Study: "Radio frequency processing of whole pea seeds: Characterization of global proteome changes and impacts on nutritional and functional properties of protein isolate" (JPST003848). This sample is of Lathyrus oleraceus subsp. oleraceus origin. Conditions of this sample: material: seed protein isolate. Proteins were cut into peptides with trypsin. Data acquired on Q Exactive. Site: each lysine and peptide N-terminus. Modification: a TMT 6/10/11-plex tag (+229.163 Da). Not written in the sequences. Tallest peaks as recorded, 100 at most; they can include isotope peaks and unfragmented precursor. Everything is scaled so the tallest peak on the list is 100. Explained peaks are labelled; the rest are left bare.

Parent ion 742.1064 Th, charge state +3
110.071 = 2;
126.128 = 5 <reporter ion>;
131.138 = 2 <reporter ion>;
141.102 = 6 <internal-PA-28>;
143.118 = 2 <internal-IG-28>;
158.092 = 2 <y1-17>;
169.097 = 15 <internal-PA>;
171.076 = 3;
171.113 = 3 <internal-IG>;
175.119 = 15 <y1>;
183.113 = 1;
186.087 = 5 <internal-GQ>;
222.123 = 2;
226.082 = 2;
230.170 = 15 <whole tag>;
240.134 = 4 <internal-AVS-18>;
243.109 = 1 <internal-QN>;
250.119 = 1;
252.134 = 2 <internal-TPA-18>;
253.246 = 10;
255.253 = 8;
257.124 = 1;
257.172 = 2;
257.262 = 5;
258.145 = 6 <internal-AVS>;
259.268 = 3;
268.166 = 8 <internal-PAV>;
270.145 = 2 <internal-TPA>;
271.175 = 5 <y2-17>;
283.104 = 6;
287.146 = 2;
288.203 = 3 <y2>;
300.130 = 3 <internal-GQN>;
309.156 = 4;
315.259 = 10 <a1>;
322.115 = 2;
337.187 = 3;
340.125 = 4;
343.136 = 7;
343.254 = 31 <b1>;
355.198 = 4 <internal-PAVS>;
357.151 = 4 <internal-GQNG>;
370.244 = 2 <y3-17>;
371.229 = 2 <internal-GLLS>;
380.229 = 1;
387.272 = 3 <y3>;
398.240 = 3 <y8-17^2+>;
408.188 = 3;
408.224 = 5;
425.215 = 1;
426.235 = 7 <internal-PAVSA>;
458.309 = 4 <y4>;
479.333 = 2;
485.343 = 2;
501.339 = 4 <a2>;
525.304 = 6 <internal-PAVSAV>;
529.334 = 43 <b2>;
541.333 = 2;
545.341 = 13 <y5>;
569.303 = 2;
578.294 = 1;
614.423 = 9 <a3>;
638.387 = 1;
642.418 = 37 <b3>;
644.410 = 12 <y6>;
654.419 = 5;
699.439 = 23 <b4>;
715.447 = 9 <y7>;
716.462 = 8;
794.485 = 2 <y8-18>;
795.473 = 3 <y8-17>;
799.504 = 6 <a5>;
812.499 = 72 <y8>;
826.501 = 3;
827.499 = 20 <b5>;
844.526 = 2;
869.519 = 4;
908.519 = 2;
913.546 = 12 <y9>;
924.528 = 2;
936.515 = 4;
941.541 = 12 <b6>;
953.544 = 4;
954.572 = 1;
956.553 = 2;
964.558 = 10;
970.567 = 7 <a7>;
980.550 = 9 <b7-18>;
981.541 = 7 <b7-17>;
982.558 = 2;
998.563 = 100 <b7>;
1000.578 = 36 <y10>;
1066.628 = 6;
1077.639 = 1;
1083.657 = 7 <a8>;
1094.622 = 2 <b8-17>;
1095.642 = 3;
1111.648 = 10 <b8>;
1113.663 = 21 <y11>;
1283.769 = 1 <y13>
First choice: IWIGQNGLLSTPAVSAVIR, 0.99
Mods: only the fixed ones; Backbone bonds with an ion: 18 of 18; Order not fixed by the main ion series: none